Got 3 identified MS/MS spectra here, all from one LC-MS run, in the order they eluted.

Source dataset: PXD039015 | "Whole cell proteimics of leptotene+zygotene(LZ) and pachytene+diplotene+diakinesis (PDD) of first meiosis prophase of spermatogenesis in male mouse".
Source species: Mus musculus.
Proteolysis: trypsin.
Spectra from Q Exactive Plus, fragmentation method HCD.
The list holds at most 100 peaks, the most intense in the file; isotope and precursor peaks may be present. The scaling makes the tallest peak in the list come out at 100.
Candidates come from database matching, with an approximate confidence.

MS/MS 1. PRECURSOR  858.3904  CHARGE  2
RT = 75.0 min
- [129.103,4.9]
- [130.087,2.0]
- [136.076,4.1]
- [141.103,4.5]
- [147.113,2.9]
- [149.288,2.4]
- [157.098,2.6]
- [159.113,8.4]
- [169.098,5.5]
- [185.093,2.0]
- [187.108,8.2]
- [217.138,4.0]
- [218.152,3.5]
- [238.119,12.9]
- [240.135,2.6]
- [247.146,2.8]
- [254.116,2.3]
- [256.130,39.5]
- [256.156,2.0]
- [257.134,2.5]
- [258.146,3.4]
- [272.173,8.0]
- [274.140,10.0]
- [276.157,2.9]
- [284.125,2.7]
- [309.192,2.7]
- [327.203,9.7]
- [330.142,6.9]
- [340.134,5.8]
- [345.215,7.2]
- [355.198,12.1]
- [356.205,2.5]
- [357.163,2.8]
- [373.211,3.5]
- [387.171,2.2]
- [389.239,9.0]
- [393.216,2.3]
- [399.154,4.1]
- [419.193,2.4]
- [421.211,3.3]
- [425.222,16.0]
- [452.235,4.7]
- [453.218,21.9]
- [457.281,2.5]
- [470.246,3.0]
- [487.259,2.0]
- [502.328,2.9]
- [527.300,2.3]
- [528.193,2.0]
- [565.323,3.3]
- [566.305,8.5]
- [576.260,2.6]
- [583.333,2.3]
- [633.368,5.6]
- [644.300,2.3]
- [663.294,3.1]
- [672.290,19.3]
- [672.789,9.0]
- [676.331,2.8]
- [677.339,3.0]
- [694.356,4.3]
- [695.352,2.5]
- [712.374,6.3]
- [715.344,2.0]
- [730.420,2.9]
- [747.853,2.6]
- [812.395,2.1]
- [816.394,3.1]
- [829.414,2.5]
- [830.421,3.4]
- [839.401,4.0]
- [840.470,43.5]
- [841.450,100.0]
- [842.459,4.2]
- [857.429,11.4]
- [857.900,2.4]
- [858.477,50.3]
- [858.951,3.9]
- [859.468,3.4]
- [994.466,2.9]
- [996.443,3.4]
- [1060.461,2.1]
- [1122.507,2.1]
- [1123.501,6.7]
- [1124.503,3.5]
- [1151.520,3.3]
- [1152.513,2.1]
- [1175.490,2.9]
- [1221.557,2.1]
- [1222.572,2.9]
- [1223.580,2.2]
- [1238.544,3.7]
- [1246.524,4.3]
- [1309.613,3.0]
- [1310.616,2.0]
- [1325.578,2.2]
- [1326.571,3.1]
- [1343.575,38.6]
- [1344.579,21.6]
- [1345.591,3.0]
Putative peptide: VSSVPADDETANSIHSS
Match probability: 0.99
Lower-ranked matches: n/a
Source protein: Diphthine--ammonia ligase (Dph6, Q9CQ28)
Precursor neutral mass: 1714.766 Da
Labelled peaks: 159.113 -> a2 | 169.098 -> b2-H2O | 187.108 -> b2 | 256.130 -> b3-H2O | 257.134 -> b3-H2O 13C | 274.140 -> b3 | 284.125 -> int. PAD | 330.142 -> y3 | 345.215 -> a4 | 355.198 -> b4-H2O | 356.205 -> b4-H2O 13C | 373.211 -> b4 | 399.154 -> int. PADD | 425.222 -> y4-H2O | 528.193 -> int. PADDE | 644.300 -> y6 | 663.294 -> y13-H2O++ | 672.290 -> y13++ | 672.789 -> y13++ 13C | 715.344 -> y7 | 816.394 -> y8 | 1060.461 -> y10 | 1175.490 -> y11 | 1246.524 -> y12 | 1325.578 -> y13-H2O | 1326.571 -> y13-H2O 13C | 1343.575 -> y13 | 1344.579 -> y13 13C | 1345.591 -> y13 13C2

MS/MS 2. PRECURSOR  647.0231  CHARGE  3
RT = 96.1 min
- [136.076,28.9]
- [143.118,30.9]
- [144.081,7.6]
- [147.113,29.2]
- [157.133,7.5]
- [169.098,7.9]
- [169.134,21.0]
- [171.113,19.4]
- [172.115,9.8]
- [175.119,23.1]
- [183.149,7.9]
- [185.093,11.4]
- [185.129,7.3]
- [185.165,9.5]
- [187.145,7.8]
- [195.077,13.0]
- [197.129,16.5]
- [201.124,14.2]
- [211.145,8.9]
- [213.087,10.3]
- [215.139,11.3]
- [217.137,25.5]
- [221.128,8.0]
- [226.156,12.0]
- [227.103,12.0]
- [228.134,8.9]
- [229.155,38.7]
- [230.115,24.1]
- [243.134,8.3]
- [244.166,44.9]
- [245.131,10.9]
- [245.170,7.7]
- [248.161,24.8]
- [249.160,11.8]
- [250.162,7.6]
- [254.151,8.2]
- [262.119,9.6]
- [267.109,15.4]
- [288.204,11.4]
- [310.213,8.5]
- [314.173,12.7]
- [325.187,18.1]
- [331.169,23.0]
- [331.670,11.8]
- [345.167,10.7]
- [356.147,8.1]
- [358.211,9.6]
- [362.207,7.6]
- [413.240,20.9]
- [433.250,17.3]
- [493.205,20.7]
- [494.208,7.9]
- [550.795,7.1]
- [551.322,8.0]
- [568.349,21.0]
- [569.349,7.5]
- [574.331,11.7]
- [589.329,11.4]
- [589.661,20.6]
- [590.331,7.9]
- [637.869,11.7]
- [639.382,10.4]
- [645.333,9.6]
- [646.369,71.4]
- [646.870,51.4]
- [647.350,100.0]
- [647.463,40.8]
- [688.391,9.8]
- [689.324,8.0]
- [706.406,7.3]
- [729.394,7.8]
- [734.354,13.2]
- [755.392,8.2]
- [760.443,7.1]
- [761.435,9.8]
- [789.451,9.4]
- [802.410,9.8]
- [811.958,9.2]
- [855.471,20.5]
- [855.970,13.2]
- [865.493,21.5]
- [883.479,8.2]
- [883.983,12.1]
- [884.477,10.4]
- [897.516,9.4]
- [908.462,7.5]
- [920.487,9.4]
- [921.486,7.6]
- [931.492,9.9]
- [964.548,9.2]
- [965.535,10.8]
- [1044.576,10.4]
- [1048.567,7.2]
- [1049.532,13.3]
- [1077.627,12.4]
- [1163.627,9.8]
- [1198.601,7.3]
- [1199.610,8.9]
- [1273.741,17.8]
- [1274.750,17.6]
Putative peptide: TQSTNFLIHHLTALSQK
Match probability: 0.90
Lower-ranked matches: n/a
Source protein: Unconventional myosin-IXa (Myo9a, Q8C170)
Precursor neutral mass: 1938.047 Da
Labelled peaks: 147.113 -> y1 | 213.087 -> b2-NH3 | 230.115 -> b2 | 362.207 -> y3 | 574.331 -> y10++ | 760.443 -> y7 | 761.435 -> y13++ | 811.958 -> y14++ | 855.471 -> y15++ | 855.970 -> y15++ 13C | 897.516 -> y8

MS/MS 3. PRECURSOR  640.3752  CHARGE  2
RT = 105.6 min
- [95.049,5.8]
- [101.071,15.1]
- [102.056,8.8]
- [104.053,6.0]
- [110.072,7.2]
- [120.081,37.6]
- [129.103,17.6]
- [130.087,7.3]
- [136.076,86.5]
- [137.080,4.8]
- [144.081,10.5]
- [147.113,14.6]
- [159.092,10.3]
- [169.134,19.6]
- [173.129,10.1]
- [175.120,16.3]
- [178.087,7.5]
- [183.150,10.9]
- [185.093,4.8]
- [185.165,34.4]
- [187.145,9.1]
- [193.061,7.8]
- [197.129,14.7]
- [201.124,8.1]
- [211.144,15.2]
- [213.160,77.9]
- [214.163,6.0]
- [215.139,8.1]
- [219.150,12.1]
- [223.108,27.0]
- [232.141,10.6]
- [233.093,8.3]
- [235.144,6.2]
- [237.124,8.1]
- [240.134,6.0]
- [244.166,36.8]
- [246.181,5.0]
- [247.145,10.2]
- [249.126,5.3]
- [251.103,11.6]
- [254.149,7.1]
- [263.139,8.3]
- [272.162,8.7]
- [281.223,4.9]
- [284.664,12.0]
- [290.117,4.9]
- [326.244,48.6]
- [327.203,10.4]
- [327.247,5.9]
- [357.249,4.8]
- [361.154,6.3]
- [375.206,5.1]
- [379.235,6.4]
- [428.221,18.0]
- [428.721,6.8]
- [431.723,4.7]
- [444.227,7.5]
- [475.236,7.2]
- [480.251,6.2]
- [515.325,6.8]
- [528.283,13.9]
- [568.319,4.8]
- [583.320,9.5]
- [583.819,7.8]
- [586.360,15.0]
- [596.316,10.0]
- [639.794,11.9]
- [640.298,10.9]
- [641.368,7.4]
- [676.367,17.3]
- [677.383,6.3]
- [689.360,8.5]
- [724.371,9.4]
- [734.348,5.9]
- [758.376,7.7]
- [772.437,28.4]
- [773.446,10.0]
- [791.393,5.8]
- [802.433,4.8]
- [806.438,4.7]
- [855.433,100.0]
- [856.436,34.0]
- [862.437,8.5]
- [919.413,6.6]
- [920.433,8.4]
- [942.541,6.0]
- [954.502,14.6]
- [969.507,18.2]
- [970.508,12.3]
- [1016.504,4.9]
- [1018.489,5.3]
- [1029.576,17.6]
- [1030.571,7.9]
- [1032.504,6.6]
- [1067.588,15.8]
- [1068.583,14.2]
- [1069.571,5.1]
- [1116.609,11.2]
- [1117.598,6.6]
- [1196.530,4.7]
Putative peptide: IVIVPSLNPDGR
Match probability: 0.99
Lower-ranked matches: n/a
Source protein: Carboxypeptidase D (Cpd, O89001)
Precursor neutral mass: 1278.736 Da
Labelled peaks: 175.120 -> y1 | 185.165 -> a2 | 213.160 -> b2 | 214.163 -> b2 13C | 232.141 -> y2 | 326.244 -> b3 | 327.247 -> b3 13C | 428.221 -> y8++ | 428.721 -> y8++ 13C | 758.376 -> y7 | 855.433 -> y8 | 856.436 -> y8 13C | 954.502 -> y9 | 1067.588 -> y10 | 1068.583 -> y10 13C